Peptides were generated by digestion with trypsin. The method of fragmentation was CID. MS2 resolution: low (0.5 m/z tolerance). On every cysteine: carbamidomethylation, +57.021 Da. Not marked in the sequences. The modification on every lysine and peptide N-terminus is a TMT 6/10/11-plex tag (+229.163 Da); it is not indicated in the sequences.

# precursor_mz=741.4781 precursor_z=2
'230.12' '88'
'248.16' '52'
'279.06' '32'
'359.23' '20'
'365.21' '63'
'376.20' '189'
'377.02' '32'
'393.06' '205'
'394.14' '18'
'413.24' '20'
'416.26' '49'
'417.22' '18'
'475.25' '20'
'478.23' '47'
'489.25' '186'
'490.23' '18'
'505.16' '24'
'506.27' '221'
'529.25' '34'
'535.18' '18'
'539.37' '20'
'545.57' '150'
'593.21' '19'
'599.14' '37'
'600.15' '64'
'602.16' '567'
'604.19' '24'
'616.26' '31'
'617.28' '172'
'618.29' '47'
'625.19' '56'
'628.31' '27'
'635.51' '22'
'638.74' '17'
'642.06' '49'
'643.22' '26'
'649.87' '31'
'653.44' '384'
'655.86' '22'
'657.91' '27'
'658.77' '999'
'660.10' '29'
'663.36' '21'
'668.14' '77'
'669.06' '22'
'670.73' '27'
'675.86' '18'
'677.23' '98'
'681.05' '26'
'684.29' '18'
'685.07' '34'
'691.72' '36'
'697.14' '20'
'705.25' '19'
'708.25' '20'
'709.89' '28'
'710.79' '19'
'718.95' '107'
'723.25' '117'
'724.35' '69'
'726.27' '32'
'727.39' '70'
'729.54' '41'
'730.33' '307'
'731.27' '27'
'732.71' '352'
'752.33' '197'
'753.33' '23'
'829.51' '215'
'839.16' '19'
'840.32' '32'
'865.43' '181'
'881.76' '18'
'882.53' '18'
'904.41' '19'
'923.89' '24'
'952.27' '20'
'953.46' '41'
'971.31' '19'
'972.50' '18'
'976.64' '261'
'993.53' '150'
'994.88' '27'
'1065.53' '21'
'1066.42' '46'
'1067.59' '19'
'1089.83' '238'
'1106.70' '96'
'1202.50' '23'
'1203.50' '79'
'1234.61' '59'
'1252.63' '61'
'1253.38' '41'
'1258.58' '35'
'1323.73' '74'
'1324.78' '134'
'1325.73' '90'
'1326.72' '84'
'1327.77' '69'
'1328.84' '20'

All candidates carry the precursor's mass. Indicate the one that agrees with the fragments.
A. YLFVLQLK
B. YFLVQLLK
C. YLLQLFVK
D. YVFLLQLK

A, which is YLFVLQLK. Looking at matched b and y ions, we get 15 for A, 12 for B, 9 for C and 11 for D.

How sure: very strong, 99%
Matched peaks: 365.21 (a(1)), 376.20 (y(1)), 377.02 (y(1) M+1), 393.06 (b(1)), 394.14 (b(1) M+1), 478.23 (a(2)), 489.25 (y(2)), 490.23 (y(2) M+1), 506.27 (b(2)), 545.57 (y(7)++), 617.28 (y(3)), 618.29 (y(3) M+1), 625.19 (a(3)), 653.44 (b(3)), 730.33 (y(4)), 731.27 (y(4) M+1), 732.71 (p-H2O++), 752.33 (b(4)), 753.33 (b(4) M+1), 829.51 (y(5)), 865.43 (b(5)), 976.64 (y(6)), 993.53 (b(6)), 1089.83 (y(7)), 1106.70 (b(7))